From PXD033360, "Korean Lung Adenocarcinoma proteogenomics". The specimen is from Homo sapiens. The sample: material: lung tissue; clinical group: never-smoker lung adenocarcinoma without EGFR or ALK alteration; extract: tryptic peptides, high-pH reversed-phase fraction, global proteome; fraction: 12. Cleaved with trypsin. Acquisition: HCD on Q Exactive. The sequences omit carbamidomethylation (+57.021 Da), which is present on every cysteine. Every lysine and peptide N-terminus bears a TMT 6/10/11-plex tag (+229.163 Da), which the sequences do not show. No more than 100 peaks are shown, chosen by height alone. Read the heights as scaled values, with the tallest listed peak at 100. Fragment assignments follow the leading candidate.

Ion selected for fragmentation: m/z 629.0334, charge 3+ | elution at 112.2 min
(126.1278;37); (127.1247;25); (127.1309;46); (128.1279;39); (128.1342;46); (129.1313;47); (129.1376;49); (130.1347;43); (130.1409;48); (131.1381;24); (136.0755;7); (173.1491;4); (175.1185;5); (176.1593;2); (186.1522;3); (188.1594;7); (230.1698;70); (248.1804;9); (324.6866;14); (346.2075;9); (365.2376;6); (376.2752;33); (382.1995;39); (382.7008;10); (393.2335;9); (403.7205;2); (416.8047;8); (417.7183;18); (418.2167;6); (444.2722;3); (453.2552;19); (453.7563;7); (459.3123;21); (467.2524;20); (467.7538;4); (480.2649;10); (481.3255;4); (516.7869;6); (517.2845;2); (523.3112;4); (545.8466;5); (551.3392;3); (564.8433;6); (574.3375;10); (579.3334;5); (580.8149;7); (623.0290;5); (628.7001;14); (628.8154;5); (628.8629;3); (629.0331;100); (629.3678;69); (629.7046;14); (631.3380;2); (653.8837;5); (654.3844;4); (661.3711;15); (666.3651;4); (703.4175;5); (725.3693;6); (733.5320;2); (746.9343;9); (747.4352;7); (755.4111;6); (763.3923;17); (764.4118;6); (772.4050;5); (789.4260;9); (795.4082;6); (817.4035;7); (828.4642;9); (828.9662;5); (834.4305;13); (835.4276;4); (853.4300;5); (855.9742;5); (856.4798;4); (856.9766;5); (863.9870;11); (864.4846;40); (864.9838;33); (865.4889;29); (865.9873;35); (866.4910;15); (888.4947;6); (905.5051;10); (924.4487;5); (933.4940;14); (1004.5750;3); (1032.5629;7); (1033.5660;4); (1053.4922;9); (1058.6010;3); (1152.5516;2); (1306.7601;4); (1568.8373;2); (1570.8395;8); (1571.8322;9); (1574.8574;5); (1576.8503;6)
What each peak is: 126.13 = reporter ion | 127.12 = reporter ion | 127.13 = reporter ion | 128.13 = reporter ion | 128.13 = reporter ion | 129.13 = reporter ion | 129.14 = reporter ion | 130.13 = reporter ion | 130.14 = reporter ion | 131.14 = reporter ion | 136.08 = Imm-Y | 230.17 = cleaved tag | 365.24 = a1 | 376.28 = y1 | 393.23 = b1 | 416.80 = y3++ | 480.26 = b2 | 481.33 = y4++ | 545.85 = y5++ | 551.34 = a3 | 579.33 = b3 | 623.03 = precursor-H2O+++ | 629.03 = precursor+++ | 629.37 = precursor+++ isotope | 629.70 = precursor+++ 2nd isotope | 653.88 = y7++ | 654.38 = y7++ isotope | 666.37 = b4 | 703.42 = y8++ | 733.53 = y2 | 746.93 = y9++ | 747.44 = y9++ isotope | 755.41 = b9++ | 795.41 = b5 | 924.45 = b6 | 1053.49 = b7 | 1152.55 = b8 | 1306.76 = y7
Rank 1: YSVSEEEVKK, probability 0.99
Mods: only the fixed ones | Chemical formula: C76[13C]12H144N15[15N]3O26 | Share of listed intensity explained: 57% | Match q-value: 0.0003 | Protein match: Uveal autoantigen with coiled-coil domains and ankyrin repeats (UACA, Q9BZF9) | Residues: 1016-1025 | Organism: Homo sapiens | Observed mass: 1884.078 Da
Further peaks fit a co-eluting peptide: RFDDAVVQSDM[Oxidation]K/3 at m/z 629.00, with 523.31 = y2 | 725.37 = y4 | 763.39 = b4 | 834.43 = b5 | 853.43 = y5 | 933.49 = b6 | 1032.56 = b7